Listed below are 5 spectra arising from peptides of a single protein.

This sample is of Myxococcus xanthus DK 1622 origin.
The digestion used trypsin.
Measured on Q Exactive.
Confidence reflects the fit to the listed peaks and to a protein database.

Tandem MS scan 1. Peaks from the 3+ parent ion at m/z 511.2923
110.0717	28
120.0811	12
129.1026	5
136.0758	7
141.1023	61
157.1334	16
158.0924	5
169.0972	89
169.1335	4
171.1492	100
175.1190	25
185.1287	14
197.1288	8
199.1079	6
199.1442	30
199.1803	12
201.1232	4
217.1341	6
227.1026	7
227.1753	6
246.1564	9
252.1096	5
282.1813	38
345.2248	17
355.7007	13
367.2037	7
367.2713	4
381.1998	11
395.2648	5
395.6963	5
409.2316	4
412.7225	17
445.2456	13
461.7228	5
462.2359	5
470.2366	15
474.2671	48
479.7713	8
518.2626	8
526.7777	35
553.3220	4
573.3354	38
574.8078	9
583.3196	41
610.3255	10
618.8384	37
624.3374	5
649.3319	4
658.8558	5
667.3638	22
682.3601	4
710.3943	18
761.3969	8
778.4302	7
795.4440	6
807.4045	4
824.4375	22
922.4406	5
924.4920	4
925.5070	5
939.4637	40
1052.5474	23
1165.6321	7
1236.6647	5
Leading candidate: VVPALLDNHVEVAR
Est. probability: 99%
Could also be: n/a
Fragment ions:
110.0717: immonium H
141.1023: internal PA-CO
157.1334: internal AL-CO
158.0924: y1-NH3
169.0972: internal PA
169.1335: internal VP-CO
171.1492: a2
175.1190: y1
185.1287: internal AL
197.1288: internal VP
199.1442: b2
199.1803: internal LL-CO
227.1753: internal LL
246.1564: y2
252.1096: internal NH
282.1813: internal PAL
345.2248: y3
355.7007: y6^2
395.2648: internal PALL
412.7225: y7^2
445.2456: y12^3
461.7228: y8-NH3^2
470.2366: y8^2
474.2671: y4
518.2626: y9-NH3^2
526.7777: y9^2
573.3354: y5
574.8078: y10-NH3^2
583.3196: y10^2
610.3255: y11-NH3^2
618.8384: y11^2
624.3374: internal PALLDN
658.8558: y12-NH3^2
667.3638: y12^2
710.3943: y6
807.4045: y7-NH3
824.4375: y7
922.4406: y8-NH3
939.4637: y8
1052.5474: y9
1165.6321: y10
1236.6647: y11

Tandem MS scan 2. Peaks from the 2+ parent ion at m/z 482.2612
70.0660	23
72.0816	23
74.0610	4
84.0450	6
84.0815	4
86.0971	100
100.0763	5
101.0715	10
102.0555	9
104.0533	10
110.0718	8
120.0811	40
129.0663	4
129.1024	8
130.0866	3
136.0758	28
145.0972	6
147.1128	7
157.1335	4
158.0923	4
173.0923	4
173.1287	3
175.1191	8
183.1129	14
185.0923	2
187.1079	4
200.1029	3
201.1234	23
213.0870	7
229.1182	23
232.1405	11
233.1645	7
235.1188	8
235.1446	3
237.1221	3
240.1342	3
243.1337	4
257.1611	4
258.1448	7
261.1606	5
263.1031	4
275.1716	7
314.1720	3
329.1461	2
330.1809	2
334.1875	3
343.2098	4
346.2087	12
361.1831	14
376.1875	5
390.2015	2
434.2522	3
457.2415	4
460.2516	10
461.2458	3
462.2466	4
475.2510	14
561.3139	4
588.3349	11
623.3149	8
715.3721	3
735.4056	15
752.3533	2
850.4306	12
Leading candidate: LDFLEAQK
Est. probability: 99%
Could also be: n/a
Fragment ions:
84.0450: immonium E-H2O
84.0815: immonium K-NH3
86.0971: immonium L/I
101.0715: immonium Q
102.0555: immonium E
120.0811: immonium F
129.1024: y1-H2O
130.0866: y1-NH3
147.1128: y1
200.1029: internal AQ
201.1234: a2
229.1182: b2
233.1645: internal FL-CO
243.1337: internal LE
257.1611: y2-H2O
258.1448: y2-NH3
261.1606: internal FL
263.1031: internal DF
275.1716: y2
314.1720: internal LEA
329.1461: internal EAQ
346.2087: y3
376.1875: b3
390.2015: internal FLE
457.2415: y4-H2O
475.2510: y4
588.3349: y5
735.4056: y6
850.4306: y7

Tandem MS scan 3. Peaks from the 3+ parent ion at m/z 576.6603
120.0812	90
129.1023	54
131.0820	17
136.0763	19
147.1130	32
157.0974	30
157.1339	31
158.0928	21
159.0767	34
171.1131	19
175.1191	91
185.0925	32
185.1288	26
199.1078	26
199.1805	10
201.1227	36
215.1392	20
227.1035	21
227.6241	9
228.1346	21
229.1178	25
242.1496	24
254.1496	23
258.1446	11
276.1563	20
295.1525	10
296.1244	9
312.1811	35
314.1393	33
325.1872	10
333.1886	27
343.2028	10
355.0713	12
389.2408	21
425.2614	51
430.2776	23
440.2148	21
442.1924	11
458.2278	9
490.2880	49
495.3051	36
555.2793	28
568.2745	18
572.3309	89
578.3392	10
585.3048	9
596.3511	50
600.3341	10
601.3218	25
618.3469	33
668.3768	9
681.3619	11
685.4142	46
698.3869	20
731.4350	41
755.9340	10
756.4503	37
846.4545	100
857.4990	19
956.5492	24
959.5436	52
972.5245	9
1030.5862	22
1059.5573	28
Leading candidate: GTLNAQLALDLQTLEK
Est. probability: 90%
Could also be: n/a
Fragment ions:
129.1023: y1-H2O
131.0820: a2
147.1130: y1
159.0767: b2
254.1496: b3-H2O
258.1446: y2-H2O
276.1563: y2
389.2408: y3
440.2148: b5-NH3
458.2278: internal DLQT
490.2880: y4
568.2745: b6-NH3
572.3309: y10^2
585.3048: b6
600.3341: y5-H2O
601.3218: y5-NH3
618.3469: y5
681.3619: b7-NH3
698.3869: b7
731.4350: y6
846.4545: y7
959.5436: y8
1030.5862: y9
Further peaks fit a co-eluting peptide: SPEQLLSDTALFLHR, charge 3, m/z 576.31; its peaks: y1 175.1191, b2 185.0925, y2 312.1811, y3 425.2614, b4 442.1924, b5 555.2793, y5 685.4142, y6 756.4503, y7 857.4990, y8 972.5245, y9 1059.5573

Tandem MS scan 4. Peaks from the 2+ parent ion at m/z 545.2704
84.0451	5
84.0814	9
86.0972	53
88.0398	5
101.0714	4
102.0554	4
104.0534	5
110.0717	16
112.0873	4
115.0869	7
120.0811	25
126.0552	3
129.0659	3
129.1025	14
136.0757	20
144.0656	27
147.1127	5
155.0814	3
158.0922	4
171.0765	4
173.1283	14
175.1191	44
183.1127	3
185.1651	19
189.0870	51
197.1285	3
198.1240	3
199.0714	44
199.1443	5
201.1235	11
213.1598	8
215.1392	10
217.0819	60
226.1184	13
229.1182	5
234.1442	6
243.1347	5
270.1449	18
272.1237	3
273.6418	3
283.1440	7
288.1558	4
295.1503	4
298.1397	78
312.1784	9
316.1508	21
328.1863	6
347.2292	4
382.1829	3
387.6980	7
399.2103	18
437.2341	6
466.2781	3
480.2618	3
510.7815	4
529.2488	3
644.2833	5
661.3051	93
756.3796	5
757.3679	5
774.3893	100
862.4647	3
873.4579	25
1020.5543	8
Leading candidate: DTVLDFSHR
Est. probability: 99%
Could also be: n/a
Fragment ions:
86.0972: immonium L/I
88.0398: a1
110.0717: immonium H
112.0873: immonium R-NH3
120.0811: immonium F
158.0922: y1-NH3
173.1283: internal TV-CO
175.1191: y1
183.1127: internal TV-H2O
185.1651: internal VL-CO
189.0870: a2
199.0714: b2-H2O
201.1235: internal TV
213.1598: internal VL
217.0819: b2
229.1182: internal LD
273.6418: y4^2
288.1558: a3
295.1503: y2-NH3
298.1397: b3-H2O
312.1784: y2
316.1508: b3
328.1863: internal VLD
382.1829: y3-NH3
387.6980: y6^2
399.2103: y3
437.2341: y7^2
529.2488: y4-NH3
644.2833: y5-NH3
661.3051: y5
756.3796: y6-H2O
757.3679: y6-NH3
774.3893: y6
873.4579: y7

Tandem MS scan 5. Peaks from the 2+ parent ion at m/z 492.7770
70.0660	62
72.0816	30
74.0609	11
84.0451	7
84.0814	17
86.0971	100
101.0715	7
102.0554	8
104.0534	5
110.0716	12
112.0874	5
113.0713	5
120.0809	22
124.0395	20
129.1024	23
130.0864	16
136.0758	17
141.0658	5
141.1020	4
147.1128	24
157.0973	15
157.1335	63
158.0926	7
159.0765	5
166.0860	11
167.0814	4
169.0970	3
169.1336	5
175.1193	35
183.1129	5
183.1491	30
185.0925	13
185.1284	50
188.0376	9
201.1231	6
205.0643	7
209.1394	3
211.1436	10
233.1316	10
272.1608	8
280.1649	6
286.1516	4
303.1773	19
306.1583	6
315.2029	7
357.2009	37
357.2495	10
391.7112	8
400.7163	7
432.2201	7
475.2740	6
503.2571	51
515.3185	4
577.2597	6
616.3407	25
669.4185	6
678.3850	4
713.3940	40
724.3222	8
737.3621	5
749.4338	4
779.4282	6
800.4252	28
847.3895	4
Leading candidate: ALSPIAEQR
Est. probability: 99%
Could also be: n/a
Fragment ions:
70.0660: immonium P
84.0451: immonium E-H2O
86.0971: immonium L/I
101.0715: immonium Q
102.0554: immonium E
112.0874: immonium R-NH3
157.0973: internal SP-CO
157.1335: a2
158.0926: y1-NH3
167.0814: internal SP-H2O
175.1193: y1
183.1129: internal LS-H2O
183.1491: internal PI-CO
185.0925: internal SP
185.1284: b2
201.1231: internal LS
211.1436: internal PI
272.1608: b3
286.1516: y2-NH3
303.1773: y2
357.2009: y6^2
391.7112: y7-H2O^2
400.7163: y7^2
432.2201: y3
503.2571: y4
616.3407: y5
713.3940: y6
800.4252: y7

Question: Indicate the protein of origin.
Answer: Ferritin (MXAN_5416, Q1D1B0).

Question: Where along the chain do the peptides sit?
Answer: DTVLDFSHR (29-37), VVPALLDNHVEVAR (128-141), LDFLEAQK (199-206), GTLNAQLALDLQTLEK (231-246), ALSPIAEQR (288-296).

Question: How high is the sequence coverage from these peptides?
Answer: Of 307 residues, they cover 56 (18%).